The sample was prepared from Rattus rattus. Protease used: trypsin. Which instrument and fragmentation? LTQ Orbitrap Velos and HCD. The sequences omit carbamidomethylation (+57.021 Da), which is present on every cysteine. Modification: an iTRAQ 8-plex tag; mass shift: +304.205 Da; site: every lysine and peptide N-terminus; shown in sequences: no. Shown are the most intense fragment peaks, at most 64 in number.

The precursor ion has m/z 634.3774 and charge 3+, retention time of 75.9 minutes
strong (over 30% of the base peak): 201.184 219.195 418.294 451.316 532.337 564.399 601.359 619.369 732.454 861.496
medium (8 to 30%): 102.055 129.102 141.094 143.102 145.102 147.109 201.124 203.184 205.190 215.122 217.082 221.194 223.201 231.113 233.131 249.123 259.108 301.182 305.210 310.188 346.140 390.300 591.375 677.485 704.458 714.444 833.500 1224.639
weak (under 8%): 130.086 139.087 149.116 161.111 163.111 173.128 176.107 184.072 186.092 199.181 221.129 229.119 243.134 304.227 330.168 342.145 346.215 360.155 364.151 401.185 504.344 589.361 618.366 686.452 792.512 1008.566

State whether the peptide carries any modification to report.
No, nothing to report.

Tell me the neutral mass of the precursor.
1900.110 Da [(m/z − 1.00728) × 3].

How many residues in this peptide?
The peptide is 11 residues long.

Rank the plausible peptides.
LNSIEFTDIIK (prob. 0.99)

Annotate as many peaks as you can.
451.316 is y1; 564.399 is y2; 677.485 is y3; 792.512 is y4; 418.294 is b1; 532.337 is b2; 619.369 is b3; 732.454 is b4; 861.496 is b5; 1008.566 is b6; 1224.639 is b8; 601.359 is b3-H2O; 714.444 is b4-H2O; 390.300 is a1; 504.344 is a2; 591.375 is a3; 704.458 is a4; 833.500 is a5; 173.128 is internal SI-CO; 201.124 is internal SI; 217.082 is internal TD; 221.129 is internal FT-CO; 229.119 is internal DI; 231.113 is internal FT-H2O; 243.134 is internal IE; 249.123 is internal FT; 330.168 is internal SIE; 346.140 is internal FTD-H2O; 364.151 is internal FTD; 102.055 is immonium E; 305.210 is whole tag

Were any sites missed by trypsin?
The peptide contains none.